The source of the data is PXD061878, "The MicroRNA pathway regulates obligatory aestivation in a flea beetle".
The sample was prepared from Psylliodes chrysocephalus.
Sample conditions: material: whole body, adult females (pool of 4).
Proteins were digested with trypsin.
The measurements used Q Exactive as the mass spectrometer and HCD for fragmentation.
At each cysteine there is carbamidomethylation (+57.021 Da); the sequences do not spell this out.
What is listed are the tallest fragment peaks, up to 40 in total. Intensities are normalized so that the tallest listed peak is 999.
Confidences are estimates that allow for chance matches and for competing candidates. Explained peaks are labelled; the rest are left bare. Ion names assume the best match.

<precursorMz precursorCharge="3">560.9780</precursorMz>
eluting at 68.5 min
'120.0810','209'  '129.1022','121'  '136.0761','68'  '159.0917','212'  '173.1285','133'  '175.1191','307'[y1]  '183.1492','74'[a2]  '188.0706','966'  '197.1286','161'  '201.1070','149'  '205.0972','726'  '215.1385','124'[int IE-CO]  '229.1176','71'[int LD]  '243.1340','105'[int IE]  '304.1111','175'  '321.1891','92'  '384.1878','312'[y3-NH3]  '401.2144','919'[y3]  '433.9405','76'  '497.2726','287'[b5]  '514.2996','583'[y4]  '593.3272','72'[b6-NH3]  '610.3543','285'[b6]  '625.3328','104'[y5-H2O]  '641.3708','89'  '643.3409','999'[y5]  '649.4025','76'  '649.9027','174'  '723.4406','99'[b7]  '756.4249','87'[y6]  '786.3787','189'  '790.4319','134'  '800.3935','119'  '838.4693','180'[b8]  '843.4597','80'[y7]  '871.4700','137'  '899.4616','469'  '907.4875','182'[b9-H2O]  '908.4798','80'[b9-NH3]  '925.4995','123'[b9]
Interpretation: LPTNALLDSIEIPER
ID confidence: high, 98%
Chemical formula: C74H125N19O25; Monoisotopic mass: 1679.9094 Da; Error: +1.6 ppm; Matched intensity: 53%; Order not fixed by the main ion series: L1-A5, P13-E14